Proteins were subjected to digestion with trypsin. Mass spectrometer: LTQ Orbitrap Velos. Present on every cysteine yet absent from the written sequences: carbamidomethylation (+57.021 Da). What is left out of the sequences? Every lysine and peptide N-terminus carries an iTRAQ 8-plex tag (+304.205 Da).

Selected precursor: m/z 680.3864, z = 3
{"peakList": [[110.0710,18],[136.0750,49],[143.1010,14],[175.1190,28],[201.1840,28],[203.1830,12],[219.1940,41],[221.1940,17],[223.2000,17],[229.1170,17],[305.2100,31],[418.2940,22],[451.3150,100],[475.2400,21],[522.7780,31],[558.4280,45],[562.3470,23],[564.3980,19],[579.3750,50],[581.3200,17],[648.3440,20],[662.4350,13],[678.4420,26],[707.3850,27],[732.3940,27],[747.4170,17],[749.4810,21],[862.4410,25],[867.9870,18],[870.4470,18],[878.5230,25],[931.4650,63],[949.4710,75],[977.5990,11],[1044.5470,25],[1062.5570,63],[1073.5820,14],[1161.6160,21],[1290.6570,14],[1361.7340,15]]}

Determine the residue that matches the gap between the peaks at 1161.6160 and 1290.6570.
The step is 129.0410; glutamine (Q) with deamidation has residue mass 129.0426 and matches it.

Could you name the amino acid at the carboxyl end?
The residue is lysine (K).

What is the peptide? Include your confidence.
LDDVDSIVQ[+0.9840]AVQK (confidence 99%)

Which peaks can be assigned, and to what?
229.1170 [internal-VQ[+0.9840]]; 305.2100 [tag ion]; 418.2940 [b1+]; 451.3150 [y1+]; 562.3470 [y2-NH3+]; 579.3750 [y2+]; 648.3440 [b3+]; 678.4420 [y3+]; 747.4170 [b4+]; 749.4810 [y4+]; 862.4410 [b5+]; 878.5230 [y5+]; 931.4650 [b6-H2O+]; 949.4710 [b6+]; 977.5990 [y6+]; 1044.5470 [b7-H2O+]; 1062.5570 [b7+]; 1161.6160 [b8+]; 1290.6570 [b9+]

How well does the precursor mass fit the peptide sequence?
Expected m/z 680.3875; deviation -1.7 ppm.

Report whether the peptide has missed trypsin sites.
The peptide contains none.

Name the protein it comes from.
Uncharacterized protein (PTTT1_LOCUS14250, A0A8J9S3Q2), residues 12 to 24.